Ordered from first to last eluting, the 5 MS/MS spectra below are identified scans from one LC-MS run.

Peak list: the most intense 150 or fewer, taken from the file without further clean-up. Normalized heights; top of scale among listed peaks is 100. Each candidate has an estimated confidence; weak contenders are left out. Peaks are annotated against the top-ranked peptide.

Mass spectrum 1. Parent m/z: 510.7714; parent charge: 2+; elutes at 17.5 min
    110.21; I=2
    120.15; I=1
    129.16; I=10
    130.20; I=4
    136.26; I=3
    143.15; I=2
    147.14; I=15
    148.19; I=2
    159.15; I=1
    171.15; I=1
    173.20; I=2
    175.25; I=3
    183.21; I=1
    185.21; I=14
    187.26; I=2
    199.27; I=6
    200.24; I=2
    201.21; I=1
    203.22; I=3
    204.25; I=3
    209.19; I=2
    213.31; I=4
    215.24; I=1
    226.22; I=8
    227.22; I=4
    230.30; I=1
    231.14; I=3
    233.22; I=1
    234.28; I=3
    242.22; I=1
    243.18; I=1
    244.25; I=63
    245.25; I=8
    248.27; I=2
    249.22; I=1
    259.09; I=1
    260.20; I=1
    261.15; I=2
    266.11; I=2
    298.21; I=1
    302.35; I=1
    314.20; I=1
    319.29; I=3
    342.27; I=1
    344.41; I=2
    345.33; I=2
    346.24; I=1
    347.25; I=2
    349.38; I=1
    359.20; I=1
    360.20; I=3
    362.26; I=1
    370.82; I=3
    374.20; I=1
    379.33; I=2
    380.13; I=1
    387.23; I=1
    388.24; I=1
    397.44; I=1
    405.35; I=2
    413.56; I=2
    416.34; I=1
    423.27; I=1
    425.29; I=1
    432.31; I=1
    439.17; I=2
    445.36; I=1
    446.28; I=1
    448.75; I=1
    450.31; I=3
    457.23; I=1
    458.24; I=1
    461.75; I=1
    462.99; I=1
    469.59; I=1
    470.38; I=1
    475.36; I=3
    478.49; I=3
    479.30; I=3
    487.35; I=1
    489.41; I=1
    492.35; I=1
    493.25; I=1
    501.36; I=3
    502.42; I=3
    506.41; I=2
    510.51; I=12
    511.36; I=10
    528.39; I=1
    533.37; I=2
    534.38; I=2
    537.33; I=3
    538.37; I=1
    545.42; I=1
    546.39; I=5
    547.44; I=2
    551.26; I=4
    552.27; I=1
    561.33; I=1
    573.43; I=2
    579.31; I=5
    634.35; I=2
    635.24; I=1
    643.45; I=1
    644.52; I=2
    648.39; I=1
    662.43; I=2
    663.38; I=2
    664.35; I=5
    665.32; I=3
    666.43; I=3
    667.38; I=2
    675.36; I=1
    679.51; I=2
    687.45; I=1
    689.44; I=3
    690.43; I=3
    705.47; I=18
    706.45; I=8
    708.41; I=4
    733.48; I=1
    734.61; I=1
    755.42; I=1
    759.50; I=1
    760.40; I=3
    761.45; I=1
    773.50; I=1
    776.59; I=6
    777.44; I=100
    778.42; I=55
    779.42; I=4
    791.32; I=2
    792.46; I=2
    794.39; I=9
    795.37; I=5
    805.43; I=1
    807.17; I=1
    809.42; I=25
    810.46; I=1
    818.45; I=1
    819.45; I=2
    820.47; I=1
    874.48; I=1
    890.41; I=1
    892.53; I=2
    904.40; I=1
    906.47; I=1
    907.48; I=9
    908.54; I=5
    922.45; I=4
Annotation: 147.14 [y1], 244.25 [y2], 666.43 [y6], 794.39 [y7], 907.48 [y8], 662.43 [b6], 777.44 [b7], 129.16 [y1-H2O], 226.22 [y2-H2O], 760.40 [b7-NH3], 199.27 [a2], 634.35 [a6], 667.38 [y6 13C], 761.45 [b7-NH3 13C], 778.42 [b7 13C], 795.37 [y7 13C], 908.54 [y8 13C]
Candidate peptides:
- ILQEGVDPK plus a sodium ion in place of a proton (+21.982 Da), site not determined: 0.90

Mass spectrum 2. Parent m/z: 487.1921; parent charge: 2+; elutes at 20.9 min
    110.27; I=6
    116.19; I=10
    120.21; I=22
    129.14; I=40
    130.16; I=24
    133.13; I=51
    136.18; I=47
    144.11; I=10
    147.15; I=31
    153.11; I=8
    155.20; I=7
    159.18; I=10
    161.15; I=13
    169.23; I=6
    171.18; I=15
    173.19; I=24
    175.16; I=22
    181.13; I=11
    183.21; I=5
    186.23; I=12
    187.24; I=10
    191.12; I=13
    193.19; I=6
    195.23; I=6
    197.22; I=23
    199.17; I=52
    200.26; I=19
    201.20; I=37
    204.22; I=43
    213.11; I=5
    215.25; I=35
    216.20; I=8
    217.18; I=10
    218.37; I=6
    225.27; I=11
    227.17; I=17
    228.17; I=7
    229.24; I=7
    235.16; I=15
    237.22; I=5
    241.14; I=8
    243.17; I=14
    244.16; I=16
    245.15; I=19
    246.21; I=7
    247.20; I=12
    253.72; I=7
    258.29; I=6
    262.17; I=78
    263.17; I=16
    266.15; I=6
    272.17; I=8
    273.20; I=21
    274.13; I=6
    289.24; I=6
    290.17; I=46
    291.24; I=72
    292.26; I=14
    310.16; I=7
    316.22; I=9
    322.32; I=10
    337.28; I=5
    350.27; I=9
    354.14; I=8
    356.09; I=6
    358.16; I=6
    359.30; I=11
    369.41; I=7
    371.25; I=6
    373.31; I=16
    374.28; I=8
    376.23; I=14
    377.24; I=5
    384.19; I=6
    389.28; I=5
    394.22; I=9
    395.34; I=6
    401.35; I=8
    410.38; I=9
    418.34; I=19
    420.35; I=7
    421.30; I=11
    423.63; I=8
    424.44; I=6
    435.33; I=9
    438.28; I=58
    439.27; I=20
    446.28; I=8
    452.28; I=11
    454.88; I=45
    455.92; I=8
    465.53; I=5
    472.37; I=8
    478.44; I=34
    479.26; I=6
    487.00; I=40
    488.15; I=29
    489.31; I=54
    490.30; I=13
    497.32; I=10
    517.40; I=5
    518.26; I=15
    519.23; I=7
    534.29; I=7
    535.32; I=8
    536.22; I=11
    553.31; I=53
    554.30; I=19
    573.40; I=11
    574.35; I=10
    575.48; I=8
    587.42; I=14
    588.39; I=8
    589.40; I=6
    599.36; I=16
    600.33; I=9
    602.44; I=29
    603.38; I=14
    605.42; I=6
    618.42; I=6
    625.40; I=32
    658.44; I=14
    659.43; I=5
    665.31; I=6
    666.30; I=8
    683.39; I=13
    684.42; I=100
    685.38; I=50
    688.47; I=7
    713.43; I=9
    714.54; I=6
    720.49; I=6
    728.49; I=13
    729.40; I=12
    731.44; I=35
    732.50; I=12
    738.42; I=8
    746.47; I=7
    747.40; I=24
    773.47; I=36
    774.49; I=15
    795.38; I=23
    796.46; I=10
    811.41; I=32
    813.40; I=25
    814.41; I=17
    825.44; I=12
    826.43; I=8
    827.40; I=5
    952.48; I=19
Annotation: 147.15 [y1], 204.22 [y2], 291.24 [y3], 438.28 [y4], 553.31 [y5], 684.42 [y6], 813.40 [y7], 290.17 [b2], 536.22 [b4], 129.14 [y1-H2O], 186.23 [y2-H2O], 273.20 [y3-H2O], 420.35 [y4-H2O], 535.32 [y5-H2O], 795.38 [y7-H2O], 272.17 [b2-H2O], 665.31 [b5-H2O], 133.13 [a1], 262.17 [a2], 421.30 [y4-NH3 or b3], 478.44 [p-H2O++], 120.21 [F immonium], 439.27 [y4 13C], 554.30 [y5 13C], 685.38 [y6 13C], 796.46 [y7-H2O 13C]
Candidate peptides:
- C[+57.0215]EMDFSGK: 0.99

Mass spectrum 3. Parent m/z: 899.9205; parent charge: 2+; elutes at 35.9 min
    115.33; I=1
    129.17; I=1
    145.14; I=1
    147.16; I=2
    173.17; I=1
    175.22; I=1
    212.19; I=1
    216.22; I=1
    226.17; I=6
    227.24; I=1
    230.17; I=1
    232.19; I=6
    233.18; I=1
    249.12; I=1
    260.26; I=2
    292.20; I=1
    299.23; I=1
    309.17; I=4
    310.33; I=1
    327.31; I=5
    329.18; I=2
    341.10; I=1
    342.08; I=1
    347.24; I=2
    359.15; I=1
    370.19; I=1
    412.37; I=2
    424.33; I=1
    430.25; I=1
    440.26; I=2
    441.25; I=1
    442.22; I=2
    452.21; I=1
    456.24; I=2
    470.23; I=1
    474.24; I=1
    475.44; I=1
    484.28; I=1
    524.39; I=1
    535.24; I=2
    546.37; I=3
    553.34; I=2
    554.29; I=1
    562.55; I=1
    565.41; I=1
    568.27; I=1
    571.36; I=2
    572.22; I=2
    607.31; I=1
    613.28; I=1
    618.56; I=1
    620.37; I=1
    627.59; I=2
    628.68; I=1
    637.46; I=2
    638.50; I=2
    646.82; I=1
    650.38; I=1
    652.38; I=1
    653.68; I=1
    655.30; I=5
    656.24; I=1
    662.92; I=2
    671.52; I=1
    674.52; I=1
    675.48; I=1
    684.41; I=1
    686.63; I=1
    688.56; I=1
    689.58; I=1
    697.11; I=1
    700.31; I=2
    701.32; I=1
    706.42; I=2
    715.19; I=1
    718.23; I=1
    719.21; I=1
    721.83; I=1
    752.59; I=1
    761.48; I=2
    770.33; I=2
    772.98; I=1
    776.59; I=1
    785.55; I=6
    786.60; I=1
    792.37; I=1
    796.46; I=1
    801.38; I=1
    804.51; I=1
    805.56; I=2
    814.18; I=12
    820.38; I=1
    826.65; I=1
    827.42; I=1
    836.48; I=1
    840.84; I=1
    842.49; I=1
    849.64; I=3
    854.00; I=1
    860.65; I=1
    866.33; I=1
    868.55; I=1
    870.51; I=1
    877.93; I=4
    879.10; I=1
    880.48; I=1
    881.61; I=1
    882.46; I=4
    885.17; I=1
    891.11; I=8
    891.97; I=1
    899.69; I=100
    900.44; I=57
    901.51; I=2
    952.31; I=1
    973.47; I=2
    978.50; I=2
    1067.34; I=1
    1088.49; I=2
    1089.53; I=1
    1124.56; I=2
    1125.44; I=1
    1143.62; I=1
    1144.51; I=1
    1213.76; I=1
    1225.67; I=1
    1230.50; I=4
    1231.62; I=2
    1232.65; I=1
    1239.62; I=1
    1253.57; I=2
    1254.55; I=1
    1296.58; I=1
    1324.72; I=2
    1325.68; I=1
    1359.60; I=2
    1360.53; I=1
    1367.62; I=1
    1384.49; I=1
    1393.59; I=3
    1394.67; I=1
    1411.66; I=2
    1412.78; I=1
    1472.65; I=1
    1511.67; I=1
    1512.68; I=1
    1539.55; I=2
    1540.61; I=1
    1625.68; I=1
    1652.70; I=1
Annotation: 147.16 [y1], 260.26 [y2], 475.44 [y4], 546.37 [y5], 1143.62 [y10], 1230.50 [y11], 1359.60 [y12], 1472.65 [y13], 785.55 [y14++], 814.18 [y15++], 849.64 [y16++], 173.17 [b2], 230.17 [b3], 327.31 [b4], 440.26 [b5], 973.47 [b10], 1253.57 [b12], 1324.72 [b13], 1411.66 [b14], 1539.55 [b15], 1652.70 [b16], 129.17 [y1-H2O], 370.19 [y3-H2O], 212.19 [b3-H2O], 309.17 [b4-H2O], 1393.59 [b14-H2O], 145.14 [a2], 299.23 [a4], 412.37 [a5], 1296.58 [a13], 1511.67 [a15], 891.11 [p-H2O++], 1144.51 [y10 13C], 1231.62 [y11 13C], 1254.55 [b12 13C], 1325.68 [b13 13C], 1360.53 [y12 13C], 1394.67 [b14-H2O 13C], 1412.78 [b14 13C], 1540.61 [b15 13C]
Candidate peptides:
- TAGPLESSETEEASQLK, carrying a sodium ion in place of a proton (+21.982 Da) at an undetermined site: 0.90

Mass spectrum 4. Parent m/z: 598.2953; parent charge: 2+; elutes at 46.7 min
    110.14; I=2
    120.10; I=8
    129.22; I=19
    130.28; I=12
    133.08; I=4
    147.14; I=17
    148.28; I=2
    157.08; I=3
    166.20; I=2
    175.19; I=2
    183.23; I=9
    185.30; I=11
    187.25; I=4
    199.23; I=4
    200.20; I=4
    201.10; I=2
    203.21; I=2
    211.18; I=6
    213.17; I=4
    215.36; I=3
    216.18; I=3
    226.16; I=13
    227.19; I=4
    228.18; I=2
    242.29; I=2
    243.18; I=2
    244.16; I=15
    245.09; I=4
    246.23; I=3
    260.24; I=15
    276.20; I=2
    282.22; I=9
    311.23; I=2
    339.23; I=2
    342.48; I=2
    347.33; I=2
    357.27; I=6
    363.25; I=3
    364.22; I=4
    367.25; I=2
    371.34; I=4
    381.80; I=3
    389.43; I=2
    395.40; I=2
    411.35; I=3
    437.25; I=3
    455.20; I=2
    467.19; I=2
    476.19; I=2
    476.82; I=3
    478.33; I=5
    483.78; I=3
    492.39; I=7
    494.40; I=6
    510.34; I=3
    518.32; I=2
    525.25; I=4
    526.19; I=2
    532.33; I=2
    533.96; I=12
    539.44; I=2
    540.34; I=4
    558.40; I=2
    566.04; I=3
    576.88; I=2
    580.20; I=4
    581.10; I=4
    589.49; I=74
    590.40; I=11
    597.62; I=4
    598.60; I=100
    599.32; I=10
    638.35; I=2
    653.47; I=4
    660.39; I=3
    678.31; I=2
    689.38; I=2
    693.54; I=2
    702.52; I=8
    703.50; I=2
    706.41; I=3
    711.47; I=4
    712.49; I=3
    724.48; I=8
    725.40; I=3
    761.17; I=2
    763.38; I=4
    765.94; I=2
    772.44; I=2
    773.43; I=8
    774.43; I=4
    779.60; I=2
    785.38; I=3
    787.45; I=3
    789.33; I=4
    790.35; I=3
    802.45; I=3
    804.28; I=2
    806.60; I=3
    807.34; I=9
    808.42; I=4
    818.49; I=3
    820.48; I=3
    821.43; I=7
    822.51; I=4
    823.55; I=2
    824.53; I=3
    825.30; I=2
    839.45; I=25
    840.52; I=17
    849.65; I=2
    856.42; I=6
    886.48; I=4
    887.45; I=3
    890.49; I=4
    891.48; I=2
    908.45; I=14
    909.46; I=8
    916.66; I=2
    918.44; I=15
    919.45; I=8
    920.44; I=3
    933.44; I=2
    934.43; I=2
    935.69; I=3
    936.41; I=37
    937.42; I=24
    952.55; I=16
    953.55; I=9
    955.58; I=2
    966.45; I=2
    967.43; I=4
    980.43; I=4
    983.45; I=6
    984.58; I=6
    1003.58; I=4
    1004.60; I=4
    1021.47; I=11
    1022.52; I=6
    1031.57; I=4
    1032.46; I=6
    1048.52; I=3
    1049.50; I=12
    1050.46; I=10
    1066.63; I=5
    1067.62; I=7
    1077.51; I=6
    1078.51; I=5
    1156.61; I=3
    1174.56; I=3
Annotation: 147.14 [y1], 260.24 [y2], 540.34 [y4], 653.47 [y5], 724.48 [y6], 839.45 [y7], 952.55 [y8], 1066.63 [y9], 533.96 [y9++], 244.16 [b2], 357.27 [b3], 807.34 [b7], 936.41 [b8], 1049.50 [b9], 129.22 [y1-H2O], 243.18 [y2-NH3], 706.41 [y6-H2O], 821.43 [y7-H2O], 1048.52 [y9-H2O], 226.16 [b2-H2O], 339.23 [b3-H2O], 455.20 [b4-NH3], 638.35 [b6-H2O], 789.33 [b7-H2O], 918.44 [b8-H2O], 1031.57 [b9-H2O], 1032.46 [b9-NH3], 216.18 [a2], 908.45 [a8], 1021.47 [a9], 589.49 [p-H2O++], 725.40 [y6 13C], 808.42 [b7 13C], 840.52 [y7 13C], 919.45 [b8-H2O 13C], 937.42 [b8 13C], 953.55 [y8 13C], 1050.46 [b9 13C]
Candidate peptides:
- ENIDALEELK with a sodium ion in place of a proton (+21.982 Da) (unlocalised): 0.90

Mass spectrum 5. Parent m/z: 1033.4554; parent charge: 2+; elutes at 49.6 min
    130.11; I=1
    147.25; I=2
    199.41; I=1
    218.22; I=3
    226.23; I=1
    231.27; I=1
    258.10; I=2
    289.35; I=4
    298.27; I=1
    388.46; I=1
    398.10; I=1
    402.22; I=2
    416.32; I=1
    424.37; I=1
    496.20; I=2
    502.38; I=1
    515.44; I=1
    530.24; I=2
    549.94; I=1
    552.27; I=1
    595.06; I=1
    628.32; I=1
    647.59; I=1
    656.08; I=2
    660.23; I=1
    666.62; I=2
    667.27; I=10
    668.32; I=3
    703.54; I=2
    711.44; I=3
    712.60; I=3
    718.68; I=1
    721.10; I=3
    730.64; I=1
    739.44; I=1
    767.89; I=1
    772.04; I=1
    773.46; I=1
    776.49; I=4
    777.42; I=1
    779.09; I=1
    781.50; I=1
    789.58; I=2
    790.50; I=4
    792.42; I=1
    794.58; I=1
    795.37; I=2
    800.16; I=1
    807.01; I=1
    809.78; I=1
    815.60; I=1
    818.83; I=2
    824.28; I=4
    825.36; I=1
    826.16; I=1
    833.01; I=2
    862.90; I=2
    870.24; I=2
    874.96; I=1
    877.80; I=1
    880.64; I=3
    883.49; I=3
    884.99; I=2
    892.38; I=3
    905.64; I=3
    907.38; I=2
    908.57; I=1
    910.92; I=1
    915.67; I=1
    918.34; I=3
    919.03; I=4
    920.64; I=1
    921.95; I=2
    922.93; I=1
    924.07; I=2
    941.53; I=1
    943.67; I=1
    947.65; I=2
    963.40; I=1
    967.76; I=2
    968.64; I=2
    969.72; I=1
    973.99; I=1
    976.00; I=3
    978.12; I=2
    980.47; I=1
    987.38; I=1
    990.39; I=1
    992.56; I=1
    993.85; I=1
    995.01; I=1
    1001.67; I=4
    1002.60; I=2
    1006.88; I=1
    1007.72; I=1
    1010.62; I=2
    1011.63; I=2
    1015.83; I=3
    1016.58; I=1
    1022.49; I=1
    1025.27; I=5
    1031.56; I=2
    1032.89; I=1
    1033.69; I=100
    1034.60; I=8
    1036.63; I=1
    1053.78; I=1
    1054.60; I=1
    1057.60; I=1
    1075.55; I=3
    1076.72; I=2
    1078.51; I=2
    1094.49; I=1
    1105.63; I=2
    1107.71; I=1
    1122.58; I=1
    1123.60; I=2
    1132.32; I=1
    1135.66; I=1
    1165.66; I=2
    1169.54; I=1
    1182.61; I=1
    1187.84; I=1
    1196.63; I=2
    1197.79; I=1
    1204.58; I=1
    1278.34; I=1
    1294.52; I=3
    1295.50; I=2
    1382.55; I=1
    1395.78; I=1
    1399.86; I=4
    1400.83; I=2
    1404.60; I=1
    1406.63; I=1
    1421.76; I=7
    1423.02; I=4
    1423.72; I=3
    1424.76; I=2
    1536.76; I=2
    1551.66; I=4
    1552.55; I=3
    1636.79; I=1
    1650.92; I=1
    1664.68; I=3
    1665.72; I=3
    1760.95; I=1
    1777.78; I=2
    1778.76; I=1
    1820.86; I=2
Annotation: 147.25 [y1], 218.22 [y2], 289.35 [y3], 402.22 [y4], 515.44 [y5], 1399.86 [y12], 1536.76 [y13], 1650.92 [y14], 826.16 [y14++], 918.34 [y16++], 976.00 [y17++], 231.27 [b2], 416.32 [b4], 530.24 [b5], 667.27 [b6], 892.38 [b8], 1078.51 [b9], 1294.52 [b11], 1423.72 [b12], 1551.66 [b13], 1664.68 [b14], 1777.78 [b15], 130.11 [y1-NH3], 398.10 [b4-H2O], 668.32 [b6 13C], 1295.50 [b11 13C], 1400.83 [y12 13C], 1424.76 [b12 13C], 1552.55 [b13 13C], 1665.72 [b14 13C], 1778.76 [b15 13C]
Candidate peptides:
- DDANNDPQWSEEQLIAAK and a sodium ion in place of a proton (+21.982 Da), position not fixed by the fragments: 0.90

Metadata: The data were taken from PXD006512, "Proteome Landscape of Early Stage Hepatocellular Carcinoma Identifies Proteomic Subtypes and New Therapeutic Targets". Sampled organism(s): Homo sapiens. For digestion, trypsin was used. Acquired on Orbitrap Fusion with HCD. Expect fragment mass errors of up to 0.5 m/z.